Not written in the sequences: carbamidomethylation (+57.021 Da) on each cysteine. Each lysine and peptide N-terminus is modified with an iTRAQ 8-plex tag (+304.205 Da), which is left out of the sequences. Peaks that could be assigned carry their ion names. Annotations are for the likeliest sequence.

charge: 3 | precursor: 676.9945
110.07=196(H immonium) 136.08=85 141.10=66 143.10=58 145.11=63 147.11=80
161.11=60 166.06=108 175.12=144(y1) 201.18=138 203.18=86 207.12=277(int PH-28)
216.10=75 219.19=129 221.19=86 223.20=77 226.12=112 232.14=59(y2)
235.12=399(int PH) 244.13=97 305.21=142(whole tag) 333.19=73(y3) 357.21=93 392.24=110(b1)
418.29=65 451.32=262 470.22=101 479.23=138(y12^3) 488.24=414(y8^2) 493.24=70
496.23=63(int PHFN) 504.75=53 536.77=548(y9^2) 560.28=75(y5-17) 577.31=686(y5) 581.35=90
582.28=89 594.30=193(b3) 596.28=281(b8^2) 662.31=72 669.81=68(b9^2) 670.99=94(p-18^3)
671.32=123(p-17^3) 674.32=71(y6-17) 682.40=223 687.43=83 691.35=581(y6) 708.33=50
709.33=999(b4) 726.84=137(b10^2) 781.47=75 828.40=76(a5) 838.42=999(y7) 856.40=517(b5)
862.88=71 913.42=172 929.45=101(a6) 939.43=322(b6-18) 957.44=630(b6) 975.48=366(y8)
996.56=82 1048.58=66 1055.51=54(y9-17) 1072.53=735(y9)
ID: SSDDFTPHFNPFTGR
P(correct): 0.99
Other candidates: -
Mods: only the fixed ones
Formula: C84[13C]7H129N24[15N]O28
Monoisotopic mass: 2027.9644 Da
Mass error: -1.3 ppm
Taxon: Phaeodactylum tricornutum

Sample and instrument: The sample originates from Phaeodactylum tricornutum. The sample: material: cells. Proteolytic enzyme: trypsin. The instrument was LTQ Orbitrap Velos.